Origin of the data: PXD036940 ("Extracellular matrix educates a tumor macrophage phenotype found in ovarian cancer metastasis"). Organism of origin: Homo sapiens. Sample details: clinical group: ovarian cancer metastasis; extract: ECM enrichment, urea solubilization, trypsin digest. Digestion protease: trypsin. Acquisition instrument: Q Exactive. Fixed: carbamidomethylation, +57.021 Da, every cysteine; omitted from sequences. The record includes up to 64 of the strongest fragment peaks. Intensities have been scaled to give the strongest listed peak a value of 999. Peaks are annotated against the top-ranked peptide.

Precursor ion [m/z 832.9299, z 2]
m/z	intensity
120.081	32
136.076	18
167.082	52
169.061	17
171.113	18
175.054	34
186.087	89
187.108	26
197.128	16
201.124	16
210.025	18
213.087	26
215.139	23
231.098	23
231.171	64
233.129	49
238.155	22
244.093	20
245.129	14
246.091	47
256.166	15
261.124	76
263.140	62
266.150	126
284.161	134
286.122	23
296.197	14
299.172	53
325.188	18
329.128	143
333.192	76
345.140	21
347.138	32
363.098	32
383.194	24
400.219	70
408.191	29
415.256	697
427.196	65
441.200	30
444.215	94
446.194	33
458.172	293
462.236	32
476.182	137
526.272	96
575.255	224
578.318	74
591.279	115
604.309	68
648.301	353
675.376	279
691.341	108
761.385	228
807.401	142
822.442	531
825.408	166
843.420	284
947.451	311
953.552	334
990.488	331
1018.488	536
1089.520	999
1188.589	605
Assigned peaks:
mz,ion
231.17,y2 +VL
415.26,y4 +PS
578.32,y5 +Y
675.38,y6 +P
822.44,y7 +F
186.09,b2 +GQ
299.17,b3 +L
400.22,b4 +T
843.42,b8
990.49,b9 +F
169.06,b2-NH3
383.19,b4-NH3
825.41,b8-H2O
266.15,PSV-H2O internal
284.16,PSV internal
345.14,TDQ internal
408.19,FPY internal
444.22,TDQV internal
446.19,TTDQ internal
120.08,F immonium
136.08,Y immonium
Best hit: GQLTTDQVFPYPSVL - very high, 99%
Molecular formula: C77H117N17O24
Mass error: -0.3 ppm
Matched intensity: 36%
Source protein: Very long-chain specific acyl-CoA dehydrogenase, mitochondrial (ACADVL, P49748)
Species: Homo sapiens
Order not shown by the fragments: G1-Q2, T5-V8, P12-S13, V14-L15